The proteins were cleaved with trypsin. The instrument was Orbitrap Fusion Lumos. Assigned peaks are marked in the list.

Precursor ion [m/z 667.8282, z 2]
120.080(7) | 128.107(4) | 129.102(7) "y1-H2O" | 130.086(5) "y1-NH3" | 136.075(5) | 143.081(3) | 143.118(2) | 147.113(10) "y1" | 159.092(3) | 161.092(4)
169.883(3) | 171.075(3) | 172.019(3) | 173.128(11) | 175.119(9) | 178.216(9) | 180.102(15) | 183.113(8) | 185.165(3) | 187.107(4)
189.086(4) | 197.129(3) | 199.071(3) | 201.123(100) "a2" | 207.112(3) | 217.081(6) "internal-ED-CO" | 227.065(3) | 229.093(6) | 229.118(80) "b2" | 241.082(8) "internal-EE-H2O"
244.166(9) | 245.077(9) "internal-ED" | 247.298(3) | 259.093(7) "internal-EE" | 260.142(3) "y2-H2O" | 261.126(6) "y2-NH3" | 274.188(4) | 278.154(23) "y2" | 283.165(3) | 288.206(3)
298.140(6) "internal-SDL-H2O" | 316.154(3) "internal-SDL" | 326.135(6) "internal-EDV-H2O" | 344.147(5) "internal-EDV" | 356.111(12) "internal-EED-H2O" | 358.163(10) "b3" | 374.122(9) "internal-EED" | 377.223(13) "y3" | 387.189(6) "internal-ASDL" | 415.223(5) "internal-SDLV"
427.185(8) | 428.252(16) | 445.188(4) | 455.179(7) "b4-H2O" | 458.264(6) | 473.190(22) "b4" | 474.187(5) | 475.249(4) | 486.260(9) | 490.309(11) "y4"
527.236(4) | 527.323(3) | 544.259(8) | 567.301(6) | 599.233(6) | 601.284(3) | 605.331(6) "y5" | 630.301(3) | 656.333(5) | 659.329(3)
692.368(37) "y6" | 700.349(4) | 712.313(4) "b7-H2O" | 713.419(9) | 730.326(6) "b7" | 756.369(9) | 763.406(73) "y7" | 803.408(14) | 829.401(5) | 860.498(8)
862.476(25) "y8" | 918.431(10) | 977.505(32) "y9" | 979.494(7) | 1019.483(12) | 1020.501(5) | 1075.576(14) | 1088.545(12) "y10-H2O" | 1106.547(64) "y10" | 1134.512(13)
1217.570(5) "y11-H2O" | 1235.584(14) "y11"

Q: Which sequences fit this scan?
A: VEEDVASDLVMK
Posterior probability: 0.99

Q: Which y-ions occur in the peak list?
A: y1, y2, y3, y4, y5, y6, y7, y8, y9, y10 and y11.

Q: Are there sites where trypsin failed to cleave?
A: Missed cleavages: none.

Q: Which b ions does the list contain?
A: b2, b3, b4 and b7.